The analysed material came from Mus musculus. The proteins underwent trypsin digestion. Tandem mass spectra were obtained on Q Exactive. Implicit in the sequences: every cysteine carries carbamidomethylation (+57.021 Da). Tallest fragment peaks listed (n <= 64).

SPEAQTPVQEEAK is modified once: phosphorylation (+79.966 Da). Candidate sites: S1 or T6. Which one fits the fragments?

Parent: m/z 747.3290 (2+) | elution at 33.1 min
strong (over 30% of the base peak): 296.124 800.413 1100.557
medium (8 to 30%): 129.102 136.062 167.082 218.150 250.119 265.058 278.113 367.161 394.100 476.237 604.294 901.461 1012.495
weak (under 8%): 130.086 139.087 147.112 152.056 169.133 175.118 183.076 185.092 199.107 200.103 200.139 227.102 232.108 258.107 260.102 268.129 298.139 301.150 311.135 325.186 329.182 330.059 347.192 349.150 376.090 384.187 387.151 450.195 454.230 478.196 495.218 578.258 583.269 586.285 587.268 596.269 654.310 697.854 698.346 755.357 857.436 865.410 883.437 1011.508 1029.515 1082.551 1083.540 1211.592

b3 at 394.100, y8 at 901.461 and y10 at 1100.557 will fit S1 but will not fit T6. The peptide is S[Phospho]PEAQTPVQEEAK, with the modification on S1.

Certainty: 0.99
Peak annotations:
ion	m/z
y1	147.112
y2	218.150
y3	347.192
y4	476.237
y5	604.294
y7	800.413
y8	901.461
y9	1029.515
y10	1100.557
b2	265.058
b3	394.100
y1-H2O	129.102
y1-NH3	130.086
y2-H2O	200.139
y3-H2O	329.182
y5-H2O	586.285
y5-NH3	587.268
y9-H2O	1011.508
y9-NH3	1012.495
y10-H2O	1082.551
y10-NH3	1083.540
y11-H2O	1211.592
b2-H3PO4	167.082
b3-H3PO4	296.124
b3-H2O	376.090
b4-H3PO4	367.161
b5-H3PO4	495.218
b6-H3PO4	596.269
prec-H3PO4++	698.346
int. TP	199.107
int. AQ	200.103
int. PE	227.102
int. QE	258.107
int. PEA	298.139
int. AQT	301.150
int. PVQ	325.186
int. QEE	387.151
int. PVQE	454.230
int. PVQEE	583.269
int. PVQEEA	654.310